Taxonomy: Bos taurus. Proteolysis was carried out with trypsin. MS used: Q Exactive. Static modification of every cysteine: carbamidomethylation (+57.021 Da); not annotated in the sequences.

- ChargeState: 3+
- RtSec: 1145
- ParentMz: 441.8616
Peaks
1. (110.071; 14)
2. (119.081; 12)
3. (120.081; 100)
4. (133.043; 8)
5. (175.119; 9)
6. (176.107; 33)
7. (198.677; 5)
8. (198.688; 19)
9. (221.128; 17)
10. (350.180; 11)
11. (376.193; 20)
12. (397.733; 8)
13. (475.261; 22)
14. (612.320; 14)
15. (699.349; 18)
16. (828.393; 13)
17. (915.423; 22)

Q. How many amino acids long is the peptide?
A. Its length is 11 residues.

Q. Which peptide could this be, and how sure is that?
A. FTCSESHVNSR (99%)

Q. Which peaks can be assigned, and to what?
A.
110.07	immonium H
120.08	immonium F
133.04	immonium C(cam)
175.12	y1
221.13	a2
350.18	y6(2+)
376.19	y3
475.26	y4
612.32	y5
699.35	y6
828.39	y7
915.42	y8

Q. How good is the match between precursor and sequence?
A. We calculate m/z 441.8631, so the error is -3.3 ppm.

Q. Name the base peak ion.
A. Assignment for m/z 120.081: immonium F, i.e. the immonium ion of phenylalanine.

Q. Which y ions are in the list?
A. y1, y3, y4, y5, y6, y7 and y8.

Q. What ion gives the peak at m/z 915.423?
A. m/z 915.423 = y8; the last 8 residues (SESHVNSR), charge 1+.